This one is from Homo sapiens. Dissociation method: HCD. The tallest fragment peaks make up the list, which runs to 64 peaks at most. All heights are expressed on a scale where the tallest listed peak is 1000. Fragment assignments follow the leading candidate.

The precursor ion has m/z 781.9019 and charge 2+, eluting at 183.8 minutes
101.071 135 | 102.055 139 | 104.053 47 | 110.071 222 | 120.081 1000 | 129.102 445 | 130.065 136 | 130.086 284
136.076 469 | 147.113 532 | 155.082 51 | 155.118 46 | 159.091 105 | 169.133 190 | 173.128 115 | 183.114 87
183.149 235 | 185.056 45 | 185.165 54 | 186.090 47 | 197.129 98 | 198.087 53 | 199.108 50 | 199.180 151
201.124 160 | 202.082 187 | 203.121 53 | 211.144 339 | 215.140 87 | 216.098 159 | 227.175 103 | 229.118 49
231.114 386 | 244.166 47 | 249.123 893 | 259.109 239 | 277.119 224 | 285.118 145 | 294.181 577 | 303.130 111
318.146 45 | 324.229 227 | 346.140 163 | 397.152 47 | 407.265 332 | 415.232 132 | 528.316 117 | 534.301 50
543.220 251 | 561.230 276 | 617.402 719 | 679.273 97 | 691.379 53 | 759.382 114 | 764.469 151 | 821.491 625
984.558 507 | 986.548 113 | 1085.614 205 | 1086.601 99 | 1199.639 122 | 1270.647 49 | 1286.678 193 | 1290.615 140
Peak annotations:
147.113,y1
294.181,y2
407.265,y3
617.402,y5
764.469,y6
821.491,y7
984.558,y8
1085.614,y9
1199.639,y10
1286.678,y11
277.119,b2
129.102,y1-H2O
130.086,y1-NH3
534.301,y9-H2O^2
259.109,b2-H2O
346.140,b3-H2O
561.230,b5-H2O
102.055,a1
249.123,a2
183.149,int PI-CO
198.087,int NT-H2O
199.180,int II-CO
202.082,int SN
211.144,int PI
216.098,int NT
227.175,int II
285.118,int SNT-H2O
303.130,int SNT
324.229,int PII
415.232,int GFPI
120.081,imm F
136.076,imm Y
Possible peptides:
1. EFSNTYGFPIIFK [confident, 99%]
Modifications: none | Chemical formula: C77H107N15O20 | Precursor mass error: +4.8 ppm | Cleavages seen: 10 of 12 | Taxon: Homo sapiens | Order taken from the database: E1-F2, P9-I10